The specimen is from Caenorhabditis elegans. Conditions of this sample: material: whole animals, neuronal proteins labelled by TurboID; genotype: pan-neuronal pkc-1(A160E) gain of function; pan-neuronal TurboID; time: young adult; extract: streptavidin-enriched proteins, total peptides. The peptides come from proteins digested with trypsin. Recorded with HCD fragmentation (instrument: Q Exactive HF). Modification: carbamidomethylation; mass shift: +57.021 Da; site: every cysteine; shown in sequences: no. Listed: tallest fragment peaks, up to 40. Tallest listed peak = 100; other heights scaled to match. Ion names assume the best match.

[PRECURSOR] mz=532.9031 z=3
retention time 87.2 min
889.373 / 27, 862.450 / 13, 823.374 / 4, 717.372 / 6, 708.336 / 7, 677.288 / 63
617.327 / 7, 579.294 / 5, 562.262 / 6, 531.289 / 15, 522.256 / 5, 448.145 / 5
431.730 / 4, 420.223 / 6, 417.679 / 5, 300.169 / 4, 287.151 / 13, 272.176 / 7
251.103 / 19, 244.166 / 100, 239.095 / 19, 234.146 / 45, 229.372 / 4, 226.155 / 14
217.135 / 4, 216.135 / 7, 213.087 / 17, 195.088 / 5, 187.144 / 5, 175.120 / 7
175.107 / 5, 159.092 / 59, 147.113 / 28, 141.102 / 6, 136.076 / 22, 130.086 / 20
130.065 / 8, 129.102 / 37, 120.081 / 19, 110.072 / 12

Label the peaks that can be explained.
[(147.113, "y1"), (244.166, "y2"), (522.256, "y4"), (708.336, "y5"), (562.262, "b4"), (677.288, "b5"), (889.373, "b7"), (129.102, "y1-H2O"), (130.086, "y1-NH3"), (226.155, "y2-H2O"), (287.151, "b2-NH3"), (213.087, "internal-DP"), (120.081, "immonium F"), (136.076, "immonium Y"), (159.092, "immonium W")]

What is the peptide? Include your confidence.
FREEDPDWYDPK
Confidence in the match: 0.99

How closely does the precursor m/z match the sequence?
Compared with the calculated m/z (532.9037), the error amounts to -1.1 ppm.

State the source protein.
Complex I-B14.7 (nduf-11, Q17512), residues 57 to 68.